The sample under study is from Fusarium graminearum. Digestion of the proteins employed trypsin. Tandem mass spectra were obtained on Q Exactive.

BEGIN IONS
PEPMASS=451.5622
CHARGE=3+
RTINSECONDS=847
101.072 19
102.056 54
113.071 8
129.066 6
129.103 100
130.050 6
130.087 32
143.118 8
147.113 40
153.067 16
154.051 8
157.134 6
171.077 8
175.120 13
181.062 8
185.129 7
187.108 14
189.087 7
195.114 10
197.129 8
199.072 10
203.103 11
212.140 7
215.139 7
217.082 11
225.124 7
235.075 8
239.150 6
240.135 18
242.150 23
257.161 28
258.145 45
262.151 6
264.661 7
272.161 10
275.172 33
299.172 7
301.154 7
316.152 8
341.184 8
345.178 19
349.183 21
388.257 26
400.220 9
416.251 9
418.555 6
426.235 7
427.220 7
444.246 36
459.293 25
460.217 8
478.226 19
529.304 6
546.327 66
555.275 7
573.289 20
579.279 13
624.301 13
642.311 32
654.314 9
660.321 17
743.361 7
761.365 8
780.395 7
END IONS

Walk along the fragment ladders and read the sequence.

From precursor m/z 451.5622 and charge 3+, the neutral mass comes to 1351.665 Da.

Stepping through the y ions from the C-terminus, beginning from water plus a proton (19.018):
y1 147.113: +128.095 = K
y2 275.172: +128.059 = Q
y3 388.257: +113.085 = L/I
y4 459.293: +71.036 = A
y5 546.327: +87.034 = S
y7 780.395: +234.068 = a gap consistent with M(+15.99) + S
Gap from the last y ion to MH+: 572.28 = a stretch of undetermined residues

The b ladder begins at 1.007 (a proton) and is read from the N-terminus:
b(n) 345.178: +344.171 = a stretch of undetermined residues
b(n) 444.246: +99.068 = V
b(n) 573.289: +129.043 = E
b(n) 660.321: +87.032 = S

Between the cleavages of b 660.321 and y 546.327, by the precursor mass: 147.03 = M(+15.99)

The steps fix (344.171 Da)VESM[+15.9949]SALQK, where a mass stands for residues that they leave open. Mass does not tell L from I, so L stands for either.

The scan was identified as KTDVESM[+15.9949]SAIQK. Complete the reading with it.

KTD weighs 344.170, for the gap of 344.171.
Total: 1351.665 Da calculated, 1351.665 Da from the precursor.

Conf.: firm, 99%
Assigned peaks:
147.113,y1
275.172,y2
388.257,y3
459.293,y4
546.327,y5
780.395,y7
345.178,b3
444.246,b4
573.289,b5
660.321,b6
129.103,y1-H2O
130.087,y1-NH3
257.161,y2-H2O
258.145,y2-NH3
529.304,y5-NH3
264.661,y5-H2O++
212.140,b2-H2O
426.235,b4-H2O
427.220,b4-NH3
555.275,b5-H2O
642.311,b6-H2O
743.361,b7-CH4SO
416.251,a4
157.134,int AI-CO
185.129,int AI
189.087,int TD-CO
199.072,int TD-H2O
217.082,int TD
235.075,int SM[+15.9949]
242.150,int IQ
272.161,int SAI
316.152,int TDV
400.220,int SAIQ
101.072,imm. Q
102.056,imm. E